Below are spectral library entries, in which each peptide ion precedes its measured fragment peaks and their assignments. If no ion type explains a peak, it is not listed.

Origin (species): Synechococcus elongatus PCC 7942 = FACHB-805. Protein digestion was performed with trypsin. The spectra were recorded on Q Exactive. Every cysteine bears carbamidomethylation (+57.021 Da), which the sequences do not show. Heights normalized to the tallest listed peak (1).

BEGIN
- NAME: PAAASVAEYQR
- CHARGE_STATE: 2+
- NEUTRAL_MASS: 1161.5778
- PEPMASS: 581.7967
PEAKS
1. m_z=101.0713 relInt=0.084 assignment=immonium Q
2. m_z=136.0755 relInt=0.152 assignment=immonium Y
3. m_z=141.1022 relInt=0.924 assignment=a(2)+
4. m_z=158.0925 relInt=0.248 assignment=y(1)-NH3+
5. m_z=169.0971 relInt=1.000 assignment=b(2)+
6. m_z=175.1188 relInt=0.341 assignment=y(1)+
7. m_z=230.1129 relInt=0.066 assignment=internal AAS
8. m_z=240.1341 relInt=0.640 assignment=b(3)+
9. m_z=283.1760 relInt=0.110 assignment=a(4)+
10. m_z=311.1708 relInt=0.229 assignment=b(4)+
11. m_z=449.2123 relInt=0.078 assignment=y(3)-NH3+
12. m_z=466.2409 relInt=0.165 assignment=y(3)+
13. m_z=578.2556 relInt=0.083 assignment=y(4)-NH3+
14. m_z=595.2827 relInt=0.090 assignment=y(4)+
15. m_z=666.3200 relInt=0.334 assignment=y(5)+
16. m_z=765.3854 relInt=0.227 assignment=y(6)+
17. m_z=852.4191 relInt=0.477 assignment=y(7)+
18. m_z=923.4597 relInt=0.324 assignment=y(8)+
19. m_z=994.4952 relInt=0.516 assignment=y(9)+
20. m_z=1065.5305 relInt=0.339 assignment=y(10)+
END
ID confidence: 0.99